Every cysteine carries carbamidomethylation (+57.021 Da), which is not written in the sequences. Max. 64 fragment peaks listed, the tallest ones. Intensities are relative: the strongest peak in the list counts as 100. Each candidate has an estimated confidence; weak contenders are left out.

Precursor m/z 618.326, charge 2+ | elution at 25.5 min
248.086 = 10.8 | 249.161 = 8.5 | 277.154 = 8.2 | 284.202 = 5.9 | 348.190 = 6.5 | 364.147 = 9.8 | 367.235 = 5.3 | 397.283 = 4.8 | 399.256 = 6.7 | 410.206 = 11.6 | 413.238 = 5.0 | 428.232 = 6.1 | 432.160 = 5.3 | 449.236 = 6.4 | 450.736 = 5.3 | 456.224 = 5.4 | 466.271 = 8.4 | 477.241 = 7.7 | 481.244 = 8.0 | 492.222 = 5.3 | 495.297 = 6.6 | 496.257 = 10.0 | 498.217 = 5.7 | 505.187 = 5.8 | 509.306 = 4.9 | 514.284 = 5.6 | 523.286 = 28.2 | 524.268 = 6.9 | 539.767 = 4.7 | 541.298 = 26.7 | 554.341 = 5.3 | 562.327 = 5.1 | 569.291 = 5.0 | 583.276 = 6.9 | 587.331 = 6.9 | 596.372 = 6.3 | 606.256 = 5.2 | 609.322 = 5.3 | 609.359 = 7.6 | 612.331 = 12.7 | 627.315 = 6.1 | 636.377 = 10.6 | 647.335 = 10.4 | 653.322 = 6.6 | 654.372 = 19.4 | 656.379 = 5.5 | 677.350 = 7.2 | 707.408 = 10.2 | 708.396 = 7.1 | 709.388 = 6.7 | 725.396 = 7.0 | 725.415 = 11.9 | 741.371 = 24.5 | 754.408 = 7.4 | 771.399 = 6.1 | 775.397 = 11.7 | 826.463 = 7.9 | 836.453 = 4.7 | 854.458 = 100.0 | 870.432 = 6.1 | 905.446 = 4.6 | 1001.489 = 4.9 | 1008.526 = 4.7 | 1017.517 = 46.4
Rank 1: ELQGLLAEYLS (0.98)
Modifications: none; Taxon: Akkermansia muciniphila; Precursor neutral mass: 1234.637 Da; Residues whose order the peaks leave open: E1-L5, L10-S11
Assignments: {"b8": 854.458, "b9": 1017.517, "b5-H2O": 523.286, "b5": 541.298, "b6": 654.372, "b7": 725.415, "b4-H2O": 410.206, "b7-H2O": 707.408, "internal AEY": 364.147, "internal YL": 277.154, "a8": 826.463, "y6-H2O": 677.350, "b7-NH3": 708.396, "b5-NH3": 524.268, "precursor-H2O++": 609.322, "b8-H2O": 836.453}

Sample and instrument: The sample is from Akkermansia muciniphila ATCC BAA-835. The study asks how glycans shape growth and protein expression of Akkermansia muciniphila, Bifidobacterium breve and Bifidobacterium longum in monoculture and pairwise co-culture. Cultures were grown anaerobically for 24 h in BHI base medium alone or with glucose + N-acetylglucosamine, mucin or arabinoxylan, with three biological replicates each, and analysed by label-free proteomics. Proteins were cut into peptides with trypsin. Recorded on timsTOF Pro.